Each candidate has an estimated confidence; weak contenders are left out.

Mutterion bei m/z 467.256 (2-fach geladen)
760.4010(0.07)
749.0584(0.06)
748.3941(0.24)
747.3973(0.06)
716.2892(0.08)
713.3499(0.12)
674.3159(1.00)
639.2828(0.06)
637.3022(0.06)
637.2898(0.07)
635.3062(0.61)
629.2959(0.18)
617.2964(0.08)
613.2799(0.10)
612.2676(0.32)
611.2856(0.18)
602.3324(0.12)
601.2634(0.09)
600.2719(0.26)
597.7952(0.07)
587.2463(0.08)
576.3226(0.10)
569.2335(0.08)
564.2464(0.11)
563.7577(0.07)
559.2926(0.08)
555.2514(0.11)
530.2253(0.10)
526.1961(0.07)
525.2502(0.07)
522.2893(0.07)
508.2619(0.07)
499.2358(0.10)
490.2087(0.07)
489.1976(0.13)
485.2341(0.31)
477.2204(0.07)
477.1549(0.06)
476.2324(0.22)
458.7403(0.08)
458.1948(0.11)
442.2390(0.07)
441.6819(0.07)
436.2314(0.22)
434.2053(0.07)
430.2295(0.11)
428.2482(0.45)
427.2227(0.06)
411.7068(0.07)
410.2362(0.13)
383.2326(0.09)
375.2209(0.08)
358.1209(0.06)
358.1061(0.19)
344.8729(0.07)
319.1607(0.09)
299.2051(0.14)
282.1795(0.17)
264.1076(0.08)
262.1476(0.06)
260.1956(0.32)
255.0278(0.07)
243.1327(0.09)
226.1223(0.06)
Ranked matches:
1. [Carbamidomethyl]-KLEMDLK | 80%
2. K[Carbamidomethyl]LEMDLK | 10%
Same sequence; the site is what is uncertain.
Protein: Myosin-9 (MYH9, P35579)
Ion assignments, assuming the first: 674.3159 (b(5)) | 635.3062 (y(5)) | 428.2482 (b(3)) | 260.1956 (y(2)) | 748.3941 (y(6)) | 282.1795 (b(2)-NH3) | 299.2051 (b(2)) | 410.2362 (b(3)-H2O) | 489.1976 (internal LEMD) | 375.2209 (y(3)) | 617.2964 (y(5)-H2O) | 559.2926 (b(4)) | 458.7403 (precursor-NH3++)

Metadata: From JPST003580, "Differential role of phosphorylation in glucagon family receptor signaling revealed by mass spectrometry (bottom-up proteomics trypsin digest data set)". This one is from Homo sapiens. Enzyme: trypsin.